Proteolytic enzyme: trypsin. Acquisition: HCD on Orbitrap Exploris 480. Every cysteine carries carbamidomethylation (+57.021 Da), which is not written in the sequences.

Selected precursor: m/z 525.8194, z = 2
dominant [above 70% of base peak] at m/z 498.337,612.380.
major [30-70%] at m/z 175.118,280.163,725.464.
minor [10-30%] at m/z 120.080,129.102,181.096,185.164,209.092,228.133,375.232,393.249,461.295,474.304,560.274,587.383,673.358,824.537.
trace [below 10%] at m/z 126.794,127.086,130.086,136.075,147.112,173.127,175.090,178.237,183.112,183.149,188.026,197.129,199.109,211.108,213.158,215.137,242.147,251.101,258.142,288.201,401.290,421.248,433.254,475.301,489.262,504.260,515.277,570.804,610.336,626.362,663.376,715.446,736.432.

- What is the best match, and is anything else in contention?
  * EPVINPLIR 99%

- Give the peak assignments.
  [(498.337, "y4"), (612.380, "y5"), (725.464, "y6"), (175.118, "y1"), (209.092, "b2-18"), (824.537, "y7"), (185.164, "int VI-28"), (228.133, "int IN"), (461.295, "y8^2"), (197.129, "int PV"), (213.158, "int VI"), (199.109, "a2"), (288.201, "y2")]

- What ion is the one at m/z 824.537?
  That's y7 at m/z 824.537, in other words the last 7 residues (VINPLIR), charge 1+.